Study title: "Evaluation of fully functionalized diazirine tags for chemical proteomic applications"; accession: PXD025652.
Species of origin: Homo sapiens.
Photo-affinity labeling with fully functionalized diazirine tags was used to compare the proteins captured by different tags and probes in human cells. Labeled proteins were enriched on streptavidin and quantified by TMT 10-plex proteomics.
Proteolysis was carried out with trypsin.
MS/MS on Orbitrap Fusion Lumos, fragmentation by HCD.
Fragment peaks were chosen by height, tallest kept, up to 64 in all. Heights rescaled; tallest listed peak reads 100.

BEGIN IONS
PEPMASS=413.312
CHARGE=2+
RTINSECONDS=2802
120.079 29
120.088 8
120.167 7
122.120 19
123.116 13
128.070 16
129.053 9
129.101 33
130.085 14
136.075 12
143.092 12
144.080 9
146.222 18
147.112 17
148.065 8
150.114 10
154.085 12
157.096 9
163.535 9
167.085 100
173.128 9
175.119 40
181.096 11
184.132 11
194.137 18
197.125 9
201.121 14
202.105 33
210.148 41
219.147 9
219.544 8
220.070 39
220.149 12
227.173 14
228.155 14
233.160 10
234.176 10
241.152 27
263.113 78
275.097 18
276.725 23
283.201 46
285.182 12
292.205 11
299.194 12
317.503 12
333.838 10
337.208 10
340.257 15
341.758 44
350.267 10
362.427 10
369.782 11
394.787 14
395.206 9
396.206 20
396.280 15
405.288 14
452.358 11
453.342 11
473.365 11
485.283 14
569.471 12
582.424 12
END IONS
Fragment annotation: 147.112 y1+ | 227.173 b2+ | 340.257 b3+ | 453.342 b4+ | 129.101 y1-H2O+ | 130.085 y1-NH3+ | 582.424 y5-NH3+
Match: IILLLLK (confidence 80%)
Measured neutral mass: 824.609 Da